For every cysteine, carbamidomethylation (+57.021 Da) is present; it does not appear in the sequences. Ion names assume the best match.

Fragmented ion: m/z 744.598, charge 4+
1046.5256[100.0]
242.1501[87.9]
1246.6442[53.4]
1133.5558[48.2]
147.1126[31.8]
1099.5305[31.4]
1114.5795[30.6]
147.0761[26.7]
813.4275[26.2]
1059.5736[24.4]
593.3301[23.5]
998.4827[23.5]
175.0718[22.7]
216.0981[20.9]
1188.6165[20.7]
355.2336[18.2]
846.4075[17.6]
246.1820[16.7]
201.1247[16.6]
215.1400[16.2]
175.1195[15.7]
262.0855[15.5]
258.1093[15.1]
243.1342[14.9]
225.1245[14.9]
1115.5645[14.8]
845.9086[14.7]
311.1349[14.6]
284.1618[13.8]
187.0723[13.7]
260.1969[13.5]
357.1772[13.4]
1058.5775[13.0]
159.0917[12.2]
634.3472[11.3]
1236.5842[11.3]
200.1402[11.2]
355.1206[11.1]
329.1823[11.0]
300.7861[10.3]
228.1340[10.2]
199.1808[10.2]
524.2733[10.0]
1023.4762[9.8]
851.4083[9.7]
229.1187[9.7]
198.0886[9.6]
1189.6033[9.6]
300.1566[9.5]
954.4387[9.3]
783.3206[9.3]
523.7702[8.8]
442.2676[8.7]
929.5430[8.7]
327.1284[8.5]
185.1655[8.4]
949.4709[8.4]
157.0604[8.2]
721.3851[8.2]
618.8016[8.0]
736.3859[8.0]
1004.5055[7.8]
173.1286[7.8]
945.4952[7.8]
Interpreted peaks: a2 at 147.0761 | y1 at 147.1126 | b2-H2O at 157.0604 | W immonium at 159.0917 | b2 at 175.0718 | y2 at 246.1820 | b3-H2O at 258.1093 | internal-TNL at 329.1823 | internal-HGC at 355.1206 | internal-NLE at 357.1772 | y5 at 593.3301 | y10(2+) at 618.8016 | y14(2+) at 845.9086 | y14(2+) isotope at 846.4075 | y7 at 851.4083 | y16(2+) at 954.4387 | y8 at 998.4827 | y9 at 1099.5305 | y10 at 1236.5842
Putative peptide: SSTNLEWLHGCPPPYHTFEEPSYVK
Chance of being right: 0.90
Molecular formula: C136H191N33O41S | Monoisotopic mass: 2974.3596 Da | Backbone bonds with an ion: 10 of 24 | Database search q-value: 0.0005 | Precursor neutral mass: 2974.363 Da | Cleavage: one end was not made by the enzyme

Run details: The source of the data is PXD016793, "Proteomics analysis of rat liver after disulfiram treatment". Sample from Rattus norvegicus. Liver homogenized in sodium deoxycholate buffer, reduced/alkylated (TCEP, chloroacetamide), trypsin digested, SDB-RPS StageTip cleanup; nanoLC C18 120 min gradient, Q Exactive HF-X DDA top20 HCD positive mode; MaxQuant LFQ. The sample: strain: Sprague-Dawley; material: liver; treatment: disulfiram; dose: 100 mg/kg body weight; medium: standard diet; time: 12 weeks. Peptides were produced with trypsin as the protease. Dissociation method: HCD.